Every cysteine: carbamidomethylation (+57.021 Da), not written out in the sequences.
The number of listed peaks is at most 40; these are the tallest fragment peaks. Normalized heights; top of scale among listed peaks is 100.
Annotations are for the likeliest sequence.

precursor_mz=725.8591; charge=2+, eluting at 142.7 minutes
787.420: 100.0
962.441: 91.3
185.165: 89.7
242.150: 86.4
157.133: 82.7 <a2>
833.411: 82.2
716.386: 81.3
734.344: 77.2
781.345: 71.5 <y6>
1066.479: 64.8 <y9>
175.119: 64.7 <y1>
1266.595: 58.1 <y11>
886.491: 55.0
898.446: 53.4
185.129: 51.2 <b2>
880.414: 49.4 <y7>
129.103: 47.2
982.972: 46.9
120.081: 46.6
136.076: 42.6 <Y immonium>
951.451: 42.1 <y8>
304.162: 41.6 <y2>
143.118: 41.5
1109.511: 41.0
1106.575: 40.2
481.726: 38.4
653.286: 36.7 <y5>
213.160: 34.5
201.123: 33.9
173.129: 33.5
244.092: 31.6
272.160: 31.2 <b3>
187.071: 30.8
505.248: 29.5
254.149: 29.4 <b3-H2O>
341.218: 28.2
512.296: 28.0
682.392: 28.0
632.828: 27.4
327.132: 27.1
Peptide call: AISLDAVQAYDER
Confidence in the match: 0.99
Not ruled out: nothing close
Elemental formula: C62H99N17O23
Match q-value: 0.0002
Order not fixed by the main ion series: A1-I2, A9-D11

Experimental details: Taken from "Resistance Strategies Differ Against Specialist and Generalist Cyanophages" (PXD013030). Digestion: trypsin. Spectra were recorded on Q Exactive using HCD fragmentation.